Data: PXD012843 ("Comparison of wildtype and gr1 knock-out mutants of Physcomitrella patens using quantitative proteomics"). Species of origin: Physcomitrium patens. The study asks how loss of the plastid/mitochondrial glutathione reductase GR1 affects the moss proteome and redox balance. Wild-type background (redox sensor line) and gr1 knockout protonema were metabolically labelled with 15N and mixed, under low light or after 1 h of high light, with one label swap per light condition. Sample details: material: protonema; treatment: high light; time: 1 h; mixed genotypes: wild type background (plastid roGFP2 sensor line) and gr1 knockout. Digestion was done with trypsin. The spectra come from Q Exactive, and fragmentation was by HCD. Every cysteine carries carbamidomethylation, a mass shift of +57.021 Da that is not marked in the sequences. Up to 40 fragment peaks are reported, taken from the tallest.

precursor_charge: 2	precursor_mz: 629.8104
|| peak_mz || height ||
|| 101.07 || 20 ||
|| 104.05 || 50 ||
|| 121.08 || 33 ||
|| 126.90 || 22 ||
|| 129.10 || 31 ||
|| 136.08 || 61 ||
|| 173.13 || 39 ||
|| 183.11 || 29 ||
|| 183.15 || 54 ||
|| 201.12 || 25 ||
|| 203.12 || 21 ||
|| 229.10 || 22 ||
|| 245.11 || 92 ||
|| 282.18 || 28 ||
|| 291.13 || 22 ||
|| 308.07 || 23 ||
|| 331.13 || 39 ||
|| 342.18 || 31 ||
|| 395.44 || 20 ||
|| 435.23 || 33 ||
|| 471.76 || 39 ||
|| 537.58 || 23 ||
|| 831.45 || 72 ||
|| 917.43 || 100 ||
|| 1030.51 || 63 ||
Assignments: 104.05: immonium M, 229.10: b2, 342.18: b3, 917.43: y8, 1030.51: y9
Top hit: MPISSDLENPR
Confidence: low
Also possible: none close
Neutral mass: 1257.606 Da